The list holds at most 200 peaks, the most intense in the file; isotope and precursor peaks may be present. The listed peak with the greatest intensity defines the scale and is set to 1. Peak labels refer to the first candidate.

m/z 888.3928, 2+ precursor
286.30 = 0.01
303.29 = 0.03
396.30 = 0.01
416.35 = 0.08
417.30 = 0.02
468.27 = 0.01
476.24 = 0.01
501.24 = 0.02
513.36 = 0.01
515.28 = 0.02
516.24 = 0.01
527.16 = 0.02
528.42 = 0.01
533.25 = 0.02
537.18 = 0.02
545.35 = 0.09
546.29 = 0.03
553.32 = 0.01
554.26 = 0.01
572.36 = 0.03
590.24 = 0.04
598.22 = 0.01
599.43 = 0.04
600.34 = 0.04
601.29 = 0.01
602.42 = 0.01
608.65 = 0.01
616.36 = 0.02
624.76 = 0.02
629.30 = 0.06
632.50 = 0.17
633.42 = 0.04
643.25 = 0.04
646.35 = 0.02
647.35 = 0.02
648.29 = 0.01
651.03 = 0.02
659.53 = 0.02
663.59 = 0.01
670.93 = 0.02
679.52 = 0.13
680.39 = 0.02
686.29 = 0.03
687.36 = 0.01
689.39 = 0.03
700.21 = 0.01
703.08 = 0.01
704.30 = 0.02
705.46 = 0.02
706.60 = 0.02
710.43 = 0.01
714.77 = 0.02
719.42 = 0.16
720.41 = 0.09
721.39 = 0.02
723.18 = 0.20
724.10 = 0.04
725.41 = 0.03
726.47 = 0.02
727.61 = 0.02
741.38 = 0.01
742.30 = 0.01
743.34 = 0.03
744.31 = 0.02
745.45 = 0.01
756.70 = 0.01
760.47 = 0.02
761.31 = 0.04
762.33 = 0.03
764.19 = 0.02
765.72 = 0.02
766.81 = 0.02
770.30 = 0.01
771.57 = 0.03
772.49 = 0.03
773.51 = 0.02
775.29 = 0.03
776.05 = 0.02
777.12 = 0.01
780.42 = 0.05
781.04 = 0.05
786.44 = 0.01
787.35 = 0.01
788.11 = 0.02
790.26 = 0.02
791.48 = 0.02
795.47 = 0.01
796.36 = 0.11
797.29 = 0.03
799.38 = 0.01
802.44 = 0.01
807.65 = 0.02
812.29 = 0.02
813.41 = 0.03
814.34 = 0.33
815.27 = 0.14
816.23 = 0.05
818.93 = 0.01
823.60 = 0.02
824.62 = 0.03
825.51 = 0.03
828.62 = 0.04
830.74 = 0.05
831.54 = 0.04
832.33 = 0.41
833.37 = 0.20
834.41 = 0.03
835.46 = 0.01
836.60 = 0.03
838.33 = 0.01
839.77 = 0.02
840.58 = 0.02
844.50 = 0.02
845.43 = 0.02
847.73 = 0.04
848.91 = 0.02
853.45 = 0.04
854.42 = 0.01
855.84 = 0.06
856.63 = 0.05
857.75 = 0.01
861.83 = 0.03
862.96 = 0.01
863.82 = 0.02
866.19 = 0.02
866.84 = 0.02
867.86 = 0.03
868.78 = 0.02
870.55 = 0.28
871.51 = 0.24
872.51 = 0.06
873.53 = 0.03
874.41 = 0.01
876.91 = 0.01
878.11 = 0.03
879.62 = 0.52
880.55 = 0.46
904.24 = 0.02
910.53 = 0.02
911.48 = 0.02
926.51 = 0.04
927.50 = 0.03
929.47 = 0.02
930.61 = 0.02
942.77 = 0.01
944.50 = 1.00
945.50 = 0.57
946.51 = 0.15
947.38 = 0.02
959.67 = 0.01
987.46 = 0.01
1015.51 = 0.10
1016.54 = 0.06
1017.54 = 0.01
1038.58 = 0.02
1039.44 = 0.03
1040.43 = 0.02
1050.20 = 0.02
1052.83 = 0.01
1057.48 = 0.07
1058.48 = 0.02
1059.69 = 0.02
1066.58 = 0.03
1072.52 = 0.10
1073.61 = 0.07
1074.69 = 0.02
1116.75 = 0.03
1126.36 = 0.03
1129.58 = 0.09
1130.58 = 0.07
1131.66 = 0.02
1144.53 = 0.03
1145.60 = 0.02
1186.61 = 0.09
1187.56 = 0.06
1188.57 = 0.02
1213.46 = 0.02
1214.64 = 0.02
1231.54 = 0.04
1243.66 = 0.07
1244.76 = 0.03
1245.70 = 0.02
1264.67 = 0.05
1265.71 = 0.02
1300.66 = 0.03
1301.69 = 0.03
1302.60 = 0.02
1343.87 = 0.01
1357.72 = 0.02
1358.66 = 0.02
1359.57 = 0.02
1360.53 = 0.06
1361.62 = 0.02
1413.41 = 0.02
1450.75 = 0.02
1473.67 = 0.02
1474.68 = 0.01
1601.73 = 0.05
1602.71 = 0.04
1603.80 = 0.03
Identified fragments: 303.29 [y2]; 545.35 [y4]; 632.50 [y5]; 910.53 [y7]; 1057.48 [y8]; 1243.66 [y9]; 533.25 [b5]; 719.42 [b6]; 1144.53 [b9]; 1231.54 [b10]; 1601.73 [b13]; 1039.44 [y8-H2O]; 879.62 [precursor-H2O^2+]; 546.29 [y4 iso1]; 633.42 [y5 iso1]; 720.41 [b6 iso1]; 1040.43 [y8-H2O iso1]; 1058.48 [y8 iso1]; 1145.60 [b9 iso1]; 1244.76 [y9 iso1]; 1602.71 [b13 iso1]
Candidate: GTMDKWFDYSQNQR (prob. 90%)
Modifications: none; Elemental formula: C77H110N22O25S; Monoisotopic mass: 1774.7733 Da; Precursor error: -1.3 ppm; Bond coverage: 7 of 13; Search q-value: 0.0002; Neutral mass: 1774.771 Da; Stretches of unproven order: G1-K5, D8-Y9, Q11-N12

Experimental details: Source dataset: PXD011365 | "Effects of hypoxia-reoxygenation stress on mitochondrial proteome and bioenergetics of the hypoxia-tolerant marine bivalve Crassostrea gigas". The sample derives from Magallana gigas. Conditions of this sample: material: gill mitochondria; extract: phosphoprotein-enriched mitochondrial proteins. The digesting enzyme was trypsin. Fragment masses are of low resolution, good to about 0.5 m/z.